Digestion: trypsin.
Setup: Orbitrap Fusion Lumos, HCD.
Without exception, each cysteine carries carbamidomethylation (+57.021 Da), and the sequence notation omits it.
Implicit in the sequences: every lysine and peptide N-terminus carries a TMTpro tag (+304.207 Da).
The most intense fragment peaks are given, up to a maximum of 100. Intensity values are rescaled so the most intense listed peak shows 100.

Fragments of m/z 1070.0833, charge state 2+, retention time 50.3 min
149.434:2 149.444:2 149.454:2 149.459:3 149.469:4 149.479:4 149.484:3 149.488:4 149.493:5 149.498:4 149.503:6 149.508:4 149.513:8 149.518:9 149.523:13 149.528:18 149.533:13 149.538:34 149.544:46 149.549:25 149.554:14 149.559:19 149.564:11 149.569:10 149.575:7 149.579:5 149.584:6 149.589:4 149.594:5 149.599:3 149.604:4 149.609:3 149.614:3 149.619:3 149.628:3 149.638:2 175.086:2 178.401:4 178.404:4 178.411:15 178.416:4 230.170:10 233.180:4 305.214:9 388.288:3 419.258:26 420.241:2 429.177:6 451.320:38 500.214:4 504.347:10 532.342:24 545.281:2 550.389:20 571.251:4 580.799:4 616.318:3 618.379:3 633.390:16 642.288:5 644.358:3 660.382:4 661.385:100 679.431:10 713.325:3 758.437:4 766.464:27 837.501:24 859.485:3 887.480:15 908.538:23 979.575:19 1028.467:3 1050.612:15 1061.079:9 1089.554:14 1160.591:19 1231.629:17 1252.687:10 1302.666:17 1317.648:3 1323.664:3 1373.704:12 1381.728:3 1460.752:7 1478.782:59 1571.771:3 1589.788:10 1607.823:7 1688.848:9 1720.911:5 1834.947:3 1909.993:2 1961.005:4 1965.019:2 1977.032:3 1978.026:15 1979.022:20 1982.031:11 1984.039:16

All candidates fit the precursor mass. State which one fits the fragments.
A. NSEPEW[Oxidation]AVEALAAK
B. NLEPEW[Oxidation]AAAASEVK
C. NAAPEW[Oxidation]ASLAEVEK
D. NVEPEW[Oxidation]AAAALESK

Best fit: B
Matched b and y ions by option: 4 for A, 25 for B, 6 for C and 4 for D.

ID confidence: 0.90
Matched peaks:
305.214 → tag ion
419.258 → b1
429.177 → int. PEW[Oxidation]
451.320 → y1
500.214 → int. PEW[Oxidation]A
504.347 → a2
532.342 → b2
550.389 → y2
571.251 → int. PEW[Oxidation]AA
633.390 → a3
642.288 → int. PEW[Oxidation]AAA
644.358 → b3-NH3
661.385 → b3
679.431 → y3
758.437 → b4
766.464 → y4
837.501 → y5
859.485 → a5
887.480 → b5
908.538 → y6
979.575 → y7
1050.612 → y8
1061.079 → p-H2O²⁺
1089.554 → b6
1160.591 → b7
1231.629 → b8
1252.687 → y9
1302.666 → b9
1373.704 → b10
1381.728 → y10
1478.782 → y11
1571.771 → b12-H2O
1589.788 → b12
1607.823 → y12
1688.848 → b13
1720.911 → y13